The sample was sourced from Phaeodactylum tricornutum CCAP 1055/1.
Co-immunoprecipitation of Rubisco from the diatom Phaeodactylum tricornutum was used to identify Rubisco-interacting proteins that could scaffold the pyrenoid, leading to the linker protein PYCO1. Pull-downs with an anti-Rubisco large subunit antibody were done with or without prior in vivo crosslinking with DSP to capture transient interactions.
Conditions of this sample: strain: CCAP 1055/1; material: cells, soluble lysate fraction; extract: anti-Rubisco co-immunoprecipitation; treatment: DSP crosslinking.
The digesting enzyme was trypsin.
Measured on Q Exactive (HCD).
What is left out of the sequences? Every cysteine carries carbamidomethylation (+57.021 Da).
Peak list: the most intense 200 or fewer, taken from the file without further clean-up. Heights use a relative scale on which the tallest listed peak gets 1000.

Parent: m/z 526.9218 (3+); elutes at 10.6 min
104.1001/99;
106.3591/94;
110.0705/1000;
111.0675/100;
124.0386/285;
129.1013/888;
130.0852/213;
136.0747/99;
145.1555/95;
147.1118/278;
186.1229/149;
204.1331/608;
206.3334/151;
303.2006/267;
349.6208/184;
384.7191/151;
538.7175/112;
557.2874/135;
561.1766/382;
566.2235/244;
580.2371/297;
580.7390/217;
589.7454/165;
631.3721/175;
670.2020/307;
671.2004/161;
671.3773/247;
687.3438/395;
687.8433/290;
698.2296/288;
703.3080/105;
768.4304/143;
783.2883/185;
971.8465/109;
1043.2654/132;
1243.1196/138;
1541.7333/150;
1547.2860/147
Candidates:
1. M(+15.99)CGVD(-18.01)HIHAGTVVGK, 0.85
Formula: C66H107N21O20S2
Mass error: -0.4 ppm
Cleavages seen: 8 of 14
Order taken from the database: M1-D5, A9-G10, T11-V12
Peak identities:
imm(H)	110.0705
y1-H2O	129.1013
y1-NH3	130.0852
y1	147.1118
y2-H2O	186.1229
y2	204.1331
y3	303.2006
b6(2+)	349.6208
y8(2+)	384.7191
b10(2+)	538.7175
b5	561.1766
b11-H2O(2+)	580.2371
b11-H2O(2+) M+1	580.7390
y7	631.3721
b6	698.2296
y8	768.4304